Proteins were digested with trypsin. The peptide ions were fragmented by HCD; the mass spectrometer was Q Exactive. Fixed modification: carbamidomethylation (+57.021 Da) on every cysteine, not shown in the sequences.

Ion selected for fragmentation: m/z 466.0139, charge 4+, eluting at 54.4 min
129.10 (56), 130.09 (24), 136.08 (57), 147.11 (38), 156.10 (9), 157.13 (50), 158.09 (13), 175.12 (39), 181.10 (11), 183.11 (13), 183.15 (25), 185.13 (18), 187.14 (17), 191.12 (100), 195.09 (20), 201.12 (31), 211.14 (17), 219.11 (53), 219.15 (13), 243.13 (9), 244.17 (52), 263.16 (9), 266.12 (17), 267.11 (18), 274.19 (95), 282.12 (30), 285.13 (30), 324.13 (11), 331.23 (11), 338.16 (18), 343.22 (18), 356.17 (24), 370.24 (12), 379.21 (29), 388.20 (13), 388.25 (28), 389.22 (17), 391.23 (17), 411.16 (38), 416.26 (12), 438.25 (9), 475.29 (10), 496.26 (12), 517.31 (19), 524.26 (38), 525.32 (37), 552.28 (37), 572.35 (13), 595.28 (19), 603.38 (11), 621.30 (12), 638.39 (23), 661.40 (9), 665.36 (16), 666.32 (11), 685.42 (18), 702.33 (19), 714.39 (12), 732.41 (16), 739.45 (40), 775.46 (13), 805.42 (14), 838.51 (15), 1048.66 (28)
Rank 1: FAALSGHEPLVTLHGALK, 0.99
Monoisotopic mass: 1860.0258 Da | Matched intensity: 38% | Observed mass: 1860.026 Da
Annotation: 129.10 -> y1-H2O, 130.09 -> y1-NH3, 147.11 -> y1, 191.12 -> a2, 219.11 -> b2, 263.16 -> y5^2, 266.12 -> HGA internal, 282.12 -> SGH internal, 324.13 -> GHE internal, 331.23 -> y3, 370.24 -> y4-H2O, 379.21 -> LHGA internal, 388.25 -> y4, 411.16 -> SGHE internal, 525.32 -> y5, 638.39 -> y6, 739.45 -> y7, 838.51 -> y8, 1048.66 -> y10